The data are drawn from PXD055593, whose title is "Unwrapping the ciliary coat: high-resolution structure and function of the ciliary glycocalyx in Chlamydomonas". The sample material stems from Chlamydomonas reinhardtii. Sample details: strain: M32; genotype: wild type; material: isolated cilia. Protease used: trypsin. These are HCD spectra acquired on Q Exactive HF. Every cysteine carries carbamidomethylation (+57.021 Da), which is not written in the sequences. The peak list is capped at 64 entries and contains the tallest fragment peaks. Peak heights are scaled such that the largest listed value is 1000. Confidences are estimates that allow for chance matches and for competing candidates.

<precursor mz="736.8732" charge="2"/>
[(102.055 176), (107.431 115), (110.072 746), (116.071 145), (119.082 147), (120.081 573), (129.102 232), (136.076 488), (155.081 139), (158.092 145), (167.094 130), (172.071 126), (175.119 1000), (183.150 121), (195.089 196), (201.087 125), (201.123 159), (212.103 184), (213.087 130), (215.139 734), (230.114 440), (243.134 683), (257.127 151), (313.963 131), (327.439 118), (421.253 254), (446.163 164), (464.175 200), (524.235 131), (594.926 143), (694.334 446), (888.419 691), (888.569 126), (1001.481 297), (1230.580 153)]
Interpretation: LETQLGHGWFER
Est. probability: 0.70
Interpreted peaks: immonium E at 102.055, immonium H at 110.072, immonium F at 120.081, y1-NH3 at 158.092, GH-CO internal at 167.094, y1 at 175.119, GH internal at 195.089, TQ-H2O internal at 212.103, a2 at 215.139, TQ internal at 230.114, b2 at 243.134, y5 at 694.334, y7 at 888.419, y8 at 1001.481, y10 at 1230.580